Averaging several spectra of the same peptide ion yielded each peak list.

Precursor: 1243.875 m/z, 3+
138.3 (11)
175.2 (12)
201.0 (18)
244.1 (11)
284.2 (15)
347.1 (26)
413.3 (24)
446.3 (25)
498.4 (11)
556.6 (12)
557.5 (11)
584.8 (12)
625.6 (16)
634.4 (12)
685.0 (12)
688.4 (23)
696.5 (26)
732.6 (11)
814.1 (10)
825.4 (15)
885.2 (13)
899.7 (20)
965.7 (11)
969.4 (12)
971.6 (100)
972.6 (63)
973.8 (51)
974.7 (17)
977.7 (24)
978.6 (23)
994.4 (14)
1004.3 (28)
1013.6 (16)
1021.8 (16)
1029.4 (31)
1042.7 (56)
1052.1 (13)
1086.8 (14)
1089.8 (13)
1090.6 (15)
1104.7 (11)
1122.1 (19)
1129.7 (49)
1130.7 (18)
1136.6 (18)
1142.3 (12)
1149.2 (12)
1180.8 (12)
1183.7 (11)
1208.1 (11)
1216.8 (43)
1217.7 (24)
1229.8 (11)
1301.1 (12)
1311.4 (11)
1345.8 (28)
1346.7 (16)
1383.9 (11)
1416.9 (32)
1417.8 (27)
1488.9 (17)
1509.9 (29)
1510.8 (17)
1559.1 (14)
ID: NEEGM(+15.99)EWHPNASNNDTEAEAAAESSAPSVEIVAEK
Estimated probability: 0.90
Alternative assignments: NEEGMEW(+15.99)HPNASNNDTEAEAAAESSAPSVEIVAEK (confidence 0.10)
Mods: oxidation on M5
Backbone bonds with an ion: 15 of 34
Stretches of unproven order: N1-E2, E3-H8, P9-A11, S12-N14, D15-E19, P27-V29, E30-I31, A33-K35
Fragment ions under the best match: y9 (971.6); y9 13C (972.6); y10 (1042.7); y11 (1129.7); y12 (1216.8); y14 (1416.9); b8 (1029.4); y13 (1345.8); y14 13C (1417.8); y3 (347.1); y4 (446.3); y12 13C (1217.7); b17-H2O(2+) (977.7); y6 (688.4); b20(2+) (1122.1); y11 13C (1130.7); y13 13C (1346.7); y16 (1559.1); b19(2+) (1086.8); b24(2+) (1301.1); b2 (244.1); b11 (1311.4); b14(2+) (814.1)

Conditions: Derived from Zea mays. Fragmentation = HCD. Expect fragment mass errors of up to 0.5 m/z.